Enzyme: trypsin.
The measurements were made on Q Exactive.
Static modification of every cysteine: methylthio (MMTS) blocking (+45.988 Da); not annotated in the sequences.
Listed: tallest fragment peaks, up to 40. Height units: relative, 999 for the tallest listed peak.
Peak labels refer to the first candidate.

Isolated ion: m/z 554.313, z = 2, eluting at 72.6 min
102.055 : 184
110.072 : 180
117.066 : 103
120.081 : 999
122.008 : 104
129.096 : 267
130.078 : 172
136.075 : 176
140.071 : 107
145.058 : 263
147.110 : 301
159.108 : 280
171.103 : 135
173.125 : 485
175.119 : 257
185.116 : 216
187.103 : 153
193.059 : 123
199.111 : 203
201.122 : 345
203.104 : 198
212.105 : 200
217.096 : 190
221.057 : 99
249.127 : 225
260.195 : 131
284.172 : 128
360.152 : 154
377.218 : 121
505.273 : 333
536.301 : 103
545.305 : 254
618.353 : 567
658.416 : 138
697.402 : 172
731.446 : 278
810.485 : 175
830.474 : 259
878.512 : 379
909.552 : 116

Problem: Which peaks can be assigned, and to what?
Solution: y1 = 175.12, y3 = 377.22, y4 = 505.27, y5 = 618.35, y6 = 731.45, y7 = 878.51, b2-H2O = 212.11, b3-NH3 = 360.15, parent-H2O++ = 545.31, Imm-F = 120.08

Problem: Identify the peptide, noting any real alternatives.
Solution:
#1 QTFLLQTTR | 99%

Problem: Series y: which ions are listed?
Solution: y1, y3, y4, y5, y6 and y7.

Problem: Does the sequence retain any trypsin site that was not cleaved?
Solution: Missed cleavages: none.

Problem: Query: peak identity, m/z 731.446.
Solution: The ion observed at m/z 731.446 is y6. It represents the last 6 residues (LLQTTR), charge 1+.

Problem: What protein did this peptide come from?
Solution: Metastasis associated 1 family member 2 (MTA2, A0A8V0XCH4), residues 452 to 460.